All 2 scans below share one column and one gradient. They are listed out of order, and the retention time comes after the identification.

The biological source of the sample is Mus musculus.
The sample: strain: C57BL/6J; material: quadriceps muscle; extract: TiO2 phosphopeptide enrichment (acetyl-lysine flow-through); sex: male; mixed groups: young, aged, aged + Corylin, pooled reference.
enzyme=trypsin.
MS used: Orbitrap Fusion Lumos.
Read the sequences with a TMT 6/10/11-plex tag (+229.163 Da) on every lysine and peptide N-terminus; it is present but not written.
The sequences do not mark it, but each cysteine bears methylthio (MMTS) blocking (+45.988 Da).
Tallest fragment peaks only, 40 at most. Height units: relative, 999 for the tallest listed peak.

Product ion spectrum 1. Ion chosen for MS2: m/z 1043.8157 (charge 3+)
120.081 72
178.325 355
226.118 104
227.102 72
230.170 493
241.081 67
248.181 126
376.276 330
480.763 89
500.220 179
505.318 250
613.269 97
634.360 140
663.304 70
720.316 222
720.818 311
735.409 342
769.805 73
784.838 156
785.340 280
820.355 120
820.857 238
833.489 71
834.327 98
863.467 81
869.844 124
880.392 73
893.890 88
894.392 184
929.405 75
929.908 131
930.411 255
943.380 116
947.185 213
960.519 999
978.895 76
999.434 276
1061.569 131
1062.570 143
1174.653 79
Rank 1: HRECES[Phospho]PEVDEAFALTPQTEEK
Certainty: 99%
Fragment assignments:
m/z 376.276: y1
m/z 505.318: y2
m/z 634.360: y3
m/z 735.409: y4
m/z 863.467: y5
m/z 960.519: y6
m/z 480.763: y6++
m/z 1061.569: y7
m/z 1174.653: y8
m/z 930.411: b5
m/z 999.434: b6-H3PO4
m/z 500.220: b6-H3PO4++
m/z 613.269: b8-H3PO4++
m/z 720.316: b10-H3PO4++
m/z 784.838: b11-H3PO4++
m/z 820.355: b12-H3PO4++
m/z 893.890: b13-H3PO4++
m/z 929.405: b14-H3PO4++
m/z 226.118: PQ internal
m/z 227.102: PE internal
m/z 120.081: Imm-F
m/z 230.170: intact tag
m/z 720.818: b10-H3PO4++ 13C
m/z 785.340: b11-H3PO4++ 13C
m/z 894.392: b13-H3PO4++ 13C
m/z 929.908: b14-H3PO4++ 13C
m/z 1062.570: y7 13C
Recorded at 57.5 min

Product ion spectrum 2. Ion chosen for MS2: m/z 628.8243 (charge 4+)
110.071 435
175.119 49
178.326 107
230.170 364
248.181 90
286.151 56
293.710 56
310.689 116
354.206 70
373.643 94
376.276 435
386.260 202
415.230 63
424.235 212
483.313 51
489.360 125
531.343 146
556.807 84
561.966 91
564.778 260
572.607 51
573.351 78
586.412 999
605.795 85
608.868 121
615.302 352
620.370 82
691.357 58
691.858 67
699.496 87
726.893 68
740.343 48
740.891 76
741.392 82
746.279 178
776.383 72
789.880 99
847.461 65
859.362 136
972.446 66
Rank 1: GVPHSAS[Phospho]PVS[Phospho]PDGVHIPLK
Certainty: 95%
Alternatives: GVPHS[Phospho]ASPVS[Phospho]PDGVHIPLK (confidence 5%)
The doubt is over which residue is modified.
Fragment assignments, assuming the first:
m/z 376.276: y1
m/z 489.360: y2
m/z 586.412: y3
m/z 293.710: y3++
m/z 699.496: y4
m/z 386.260: b2
m/z 483.313: b3
m/z 620.370: b4
m/z 310.689: b4++
m/z 354.206: b5++
m/z 726.893: y11-H2O++
m/z 847.461: b7-H3PO4
m/z 424.235: b7-H3PO4++
m/z 605.795: b10-H3PO4++
m/z 740.343: b13-H3PO4++
m/z 789.880: b14-H3PO4++
m/z 110.071: Imm-H
m/z 230.170: intact tag
Recorded at 55.7 min